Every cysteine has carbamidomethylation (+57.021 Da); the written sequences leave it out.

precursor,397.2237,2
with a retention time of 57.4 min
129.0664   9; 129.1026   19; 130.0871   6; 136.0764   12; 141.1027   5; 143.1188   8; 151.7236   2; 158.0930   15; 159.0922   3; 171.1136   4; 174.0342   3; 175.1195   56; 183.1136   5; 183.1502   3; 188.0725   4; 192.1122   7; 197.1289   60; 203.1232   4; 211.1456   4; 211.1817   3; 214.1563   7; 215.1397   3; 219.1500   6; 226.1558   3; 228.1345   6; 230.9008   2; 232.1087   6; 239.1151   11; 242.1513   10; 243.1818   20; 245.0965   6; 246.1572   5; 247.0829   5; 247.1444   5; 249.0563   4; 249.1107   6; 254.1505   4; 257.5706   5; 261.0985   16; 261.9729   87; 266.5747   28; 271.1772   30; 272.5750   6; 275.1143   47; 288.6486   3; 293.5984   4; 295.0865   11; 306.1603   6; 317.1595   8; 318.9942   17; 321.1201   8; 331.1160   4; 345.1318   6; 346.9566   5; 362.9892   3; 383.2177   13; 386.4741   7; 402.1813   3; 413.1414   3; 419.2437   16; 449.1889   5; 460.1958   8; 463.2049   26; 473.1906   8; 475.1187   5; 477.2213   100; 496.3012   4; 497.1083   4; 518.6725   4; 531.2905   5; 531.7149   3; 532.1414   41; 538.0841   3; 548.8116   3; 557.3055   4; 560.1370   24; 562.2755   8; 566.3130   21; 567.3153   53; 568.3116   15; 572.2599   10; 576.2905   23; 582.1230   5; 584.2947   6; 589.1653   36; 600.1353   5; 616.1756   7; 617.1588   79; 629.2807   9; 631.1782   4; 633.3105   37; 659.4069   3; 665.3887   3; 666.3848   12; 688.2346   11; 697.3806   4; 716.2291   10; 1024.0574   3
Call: GAVFLMR (confidence 0.90)
Calculated mass: 792.4316 Da; Share of listed intensity explained: 10%; Bonds covered: 5 of 6; Source protein: Terpene cyclase/mutase family member (CHLRE_01g011100v5, A0A2K3E5J2); Position in protein: 713-719; Taxon: Chlamydomonas reinhardtii; Measured neutral mass: 792.433 Da; Order taken from the database: G1-A2
Interpreted peaks: 175.1195 y1 | 566.3130 y4 | 419.2437 y3 | 158.0930 y1-17 | 129.0664 b2 | 306.1603 y2 | 228.1345 b3 | 665.3887 y5

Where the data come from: Taxonomy: Chlamydomonas reinhardtii. The study examines how the LHC-like protein LHL4, induced by UV-B and blue light photoreceptor signalling in Chlamydomonas reinhardtii, protects photosystem II under light stress. Crosslinking mass spectrometry was applied to LHL4-containing blue native gel bands from thylakoids to map its interaction with monomeric photosystem II core complexes. Protease used: trypsin. The instrument used was Orbitrap Exploris 480.